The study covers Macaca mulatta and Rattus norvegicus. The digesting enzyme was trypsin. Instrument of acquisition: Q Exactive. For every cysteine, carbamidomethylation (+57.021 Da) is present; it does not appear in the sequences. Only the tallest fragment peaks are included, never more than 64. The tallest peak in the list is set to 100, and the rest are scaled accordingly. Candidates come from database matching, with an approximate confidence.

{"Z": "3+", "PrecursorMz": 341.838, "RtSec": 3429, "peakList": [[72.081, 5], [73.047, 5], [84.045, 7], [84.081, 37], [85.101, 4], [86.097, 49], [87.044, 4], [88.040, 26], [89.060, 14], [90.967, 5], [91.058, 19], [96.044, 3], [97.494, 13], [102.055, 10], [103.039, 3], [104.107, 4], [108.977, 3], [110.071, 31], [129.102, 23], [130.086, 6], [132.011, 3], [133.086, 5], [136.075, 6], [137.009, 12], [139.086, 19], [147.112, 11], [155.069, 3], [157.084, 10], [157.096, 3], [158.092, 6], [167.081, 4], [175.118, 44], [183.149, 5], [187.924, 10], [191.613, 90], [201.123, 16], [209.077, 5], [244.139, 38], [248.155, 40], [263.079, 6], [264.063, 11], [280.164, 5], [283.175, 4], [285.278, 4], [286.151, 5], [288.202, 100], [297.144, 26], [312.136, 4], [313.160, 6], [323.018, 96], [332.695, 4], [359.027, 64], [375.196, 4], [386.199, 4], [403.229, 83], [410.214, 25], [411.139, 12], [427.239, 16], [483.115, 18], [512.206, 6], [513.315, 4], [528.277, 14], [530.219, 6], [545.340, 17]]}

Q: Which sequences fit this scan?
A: SRS[Phospho]PIDLR
Chance of being right: 0.98
Close rivals: none

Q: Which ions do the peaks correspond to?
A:
y(1): 175.118
y(2): 288.202
y(3): 403.229
b(2): 244.139
b(3): 411.139
y(1)-NH3: 158.092
y(3)-NH3: 386.199
b(3)-H3PO4: 313.160
b(3)-H3PO4++: 157.084
b(4)-H3PO4: 410.214
Imm-L/I: 86.097
Imm-D: 88.040

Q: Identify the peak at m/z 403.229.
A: The identity of the m/z 403.229 peak is y(3): the last 3 residues (DLR), charge 1+.

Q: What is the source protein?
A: Serine/threonine-protein kinase PRP4 homolog (PRP4K, H9G1E3, Macaca mulatta), residues 292 to 299 (shared; other genes: 1).

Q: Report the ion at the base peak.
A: That peak, m/z 288.202, is y(2): the last 2 residues (LR), charge 1+.